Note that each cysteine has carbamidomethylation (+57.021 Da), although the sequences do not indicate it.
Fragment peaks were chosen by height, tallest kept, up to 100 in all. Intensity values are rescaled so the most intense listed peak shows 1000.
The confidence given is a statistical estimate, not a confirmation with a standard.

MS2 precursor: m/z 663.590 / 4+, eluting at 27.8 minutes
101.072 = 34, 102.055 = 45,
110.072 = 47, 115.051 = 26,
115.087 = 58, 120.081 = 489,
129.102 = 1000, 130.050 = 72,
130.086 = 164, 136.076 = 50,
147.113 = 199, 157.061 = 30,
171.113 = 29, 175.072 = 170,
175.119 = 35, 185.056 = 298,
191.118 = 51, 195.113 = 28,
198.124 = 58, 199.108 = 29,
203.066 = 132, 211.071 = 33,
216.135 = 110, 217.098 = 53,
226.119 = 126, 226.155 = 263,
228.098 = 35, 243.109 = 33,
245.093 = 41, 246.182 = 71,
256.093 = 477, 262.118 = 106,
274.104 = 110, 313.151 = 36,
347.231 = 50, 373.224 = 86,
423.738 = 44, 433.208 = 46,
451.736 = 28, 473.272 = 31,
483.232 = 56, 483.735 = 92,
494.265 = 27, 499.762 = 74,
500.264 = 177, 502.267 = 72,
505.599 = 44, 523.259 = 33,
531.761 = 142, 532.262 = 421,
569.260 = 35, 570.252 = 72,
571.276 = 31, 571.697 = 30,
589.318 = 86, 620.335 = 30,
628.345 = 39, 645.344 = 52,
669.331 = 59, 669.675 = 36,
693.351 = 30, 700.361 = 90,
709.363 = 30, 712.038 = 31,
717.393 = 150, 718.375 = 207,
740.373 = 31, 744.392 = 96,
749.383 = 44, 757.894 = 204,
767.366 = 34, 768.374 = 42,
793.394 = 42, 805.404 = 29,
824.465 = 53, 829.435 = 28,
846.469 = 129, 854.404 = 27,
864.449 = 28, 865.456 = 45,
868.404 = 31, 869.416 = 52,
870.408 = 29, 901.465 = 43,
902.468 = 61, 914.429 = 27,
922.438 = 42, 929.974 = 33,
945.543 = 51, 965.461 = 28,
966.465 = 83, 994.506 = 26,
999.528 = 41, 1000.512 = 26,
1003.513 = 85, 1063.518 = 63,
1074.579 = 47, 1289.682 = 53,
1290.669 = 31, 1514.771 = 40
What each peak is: 147.113: y1 +K | 246.182: y2 +V | 347.231: y3 +T | 718.375: y6 +ENQ | 846.469: y7 +K | 423.738: y7^2+ | 945.543: y8 +V | 473.272: y8^2+ | 1074.579: y9 +E | 1289.682: y11 +SQ | 645.344: y11^2+ | 709.363: y12^2+ +Q | 1514.771: y13 +P | 757.894: y13^2+ | 505.599: y13^3+ | 865.456: y15^2+ +SK | 929.974: y16^2+ +E | 1003.513: y17^2+ +F | 712.038: y18^3+ +K | 744.392: y19^3+ +P | 203.066: b2 +DS | 274.104: b3 +A | 793.394: b7 | 922.438: b8 +E | 129.102: y1-H2O | 130.086: y1-NH3 | 700.361: y6-H2O | 829.435: y7-NH3 | 749.383: y13-NH3^2+ | 994.506: y17-H2O^2+ | 185.056: b2-H2O | 256.093: b3-H2O | 175.072: a2 | 198.124: int. PQ-CO | 216.135: int. SK | 226.119: int. PQ | 226.155: int. PK | 243.109: int. NQ | 313.151: int. PQS | 373.224: int. FPK | 502.267: int. PKFE | 570.252: int. PQSQE | 717.393: int. PKFESK | 101.072: immonium Q | 102.055: immonium E | 120.081: immonium F
Plausible peptides:
1) DSAFPKFESKPQSQEVKENQTVK [0.99]
Modified residues: none
Molecular formula: C116H183N31O40
Calculated mass: 2650.3239 Da
Bonds covered: 17 of 22
From protein: Myosin light chain kinase, smooth muscle (MYLK, Q15746)
Protein's organism: Homo sapiens
Observed mass: 2650.331 Da
Stretches of unproven order: D1-S2, S9-K10, S13-Q14, E18-Q20

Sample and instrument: The sample analysed here came from Homo sapiens. Experimental condition: material: primary fibroblasts; treatment: untreated control; extract: nuclear protein fraction; method: LC-MS/MS Q Exactive, data-dependent, label-free. Protease used: trypsin. The technique used to fragment the peptides was HCD.